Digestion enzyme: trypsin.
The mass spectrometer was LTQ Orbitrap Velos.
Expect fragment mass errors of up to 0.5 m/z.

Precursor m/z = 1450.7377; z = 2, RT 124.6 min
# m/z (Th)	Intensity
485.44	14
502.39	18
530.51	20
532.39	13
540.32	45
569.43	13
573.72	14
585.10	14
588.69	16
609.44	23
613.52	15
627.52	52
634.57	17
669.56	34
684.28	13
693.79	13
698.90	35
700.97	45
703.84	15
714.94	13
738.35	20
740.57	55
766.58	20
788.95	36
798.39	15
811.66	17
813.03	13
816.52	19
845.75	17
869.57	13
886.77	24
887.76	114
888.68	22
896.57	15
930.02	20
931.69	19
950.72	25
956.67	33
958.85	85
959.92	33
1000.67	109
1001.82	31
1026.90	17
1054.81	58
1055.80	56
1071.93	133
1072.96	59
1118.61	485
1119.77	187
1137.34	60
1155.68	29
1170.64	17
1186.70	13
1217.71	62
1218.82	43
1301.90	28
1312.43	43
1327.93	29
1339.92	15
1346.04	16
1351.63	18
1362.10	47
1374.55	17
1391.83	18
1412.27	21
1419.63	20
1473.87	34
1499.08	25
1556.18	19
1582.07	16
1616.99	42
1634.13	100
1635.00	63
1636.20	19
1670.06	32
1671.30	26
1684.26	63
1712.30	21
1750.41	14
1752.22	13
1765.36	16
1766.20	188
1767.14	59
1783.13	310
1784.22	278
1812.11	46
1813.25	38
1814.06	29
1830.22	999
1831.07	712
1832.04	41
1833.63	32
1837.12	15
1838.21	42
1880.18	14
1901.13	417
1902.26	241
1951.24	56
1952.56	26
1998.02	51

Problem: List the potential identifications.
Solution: AALLEELFLAPVC(+57.02)QQVPAWM(+15.99)DDVLR - very strong

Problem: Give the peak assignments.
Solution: y15+ at 1830.22, y15+ isotope at 1831.07, y9+ at 1118.61, y16+ at 1901.13, b16+ at 1783.13, b16+ isotope at 1784.22, y16+ isotope at 1902.26, b16-NH3+ at 1766.20, y9+ isotope at 1119.77, b10+ at 1071.93, b8+ at 887.76, b9+ at 1000.67, y13+ at 1634.13, y13+ isotope at 1635.00, b15+ at 1684.26, y10+ at 1217.71, b10+ isotope at 1072.96, b16-NH3+ isotope at 1767.14, b18+ at 1951.24, b7+ at 740.57, b6+ at 627.52, y15-H2O+ at 1812.11, y10+ isotope at 1218.82, y13-NH3+ at 1616.99, y15-H2O+ isotope at 1813.25, y12+ at 1473.87, b9+ isotope at 1001.82, y11-H2O+ at 1327.93, y7+ at 950.72, b6-H2O+ at 609.44, b8+ isotope at 888.68

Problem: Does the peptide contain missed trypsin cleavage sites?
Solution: Missed cleavages: none.